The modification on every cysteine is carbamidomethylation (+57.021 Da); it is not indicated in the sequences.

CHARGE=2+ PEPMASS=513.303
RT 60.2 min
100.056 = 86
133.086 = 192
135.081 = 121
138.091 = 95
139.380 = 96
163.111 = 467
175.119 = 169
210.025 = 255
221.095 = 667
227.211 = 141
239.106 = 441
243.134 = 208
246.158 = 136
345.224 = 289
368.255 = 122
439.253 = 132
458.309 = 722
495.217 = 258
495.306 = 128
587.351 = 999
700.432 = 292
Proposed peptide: (pyro)-QTLLELVAR (99%)
Mods: cyclisation to pyroglutamate on the N-terminus; Chemical formula: C46H80N12O14; Calculated mass: 1024.5917 Da; Matched intensity: 49%; Bond coverage: 6 of 8; Order not shown by the fragments: Q1-L3
Peak identities: {"y1": 175.119, "internal LE": 243.134, "y2": 246.158, "y3": 345.224, "b4": 439.253, "y4": 458.309, "y5": 587.351, "y6": 700.432}

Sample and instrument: The proteins were cleaved with trypsin. Acquisition details: instrument Q Exactive, fragmentation HCD.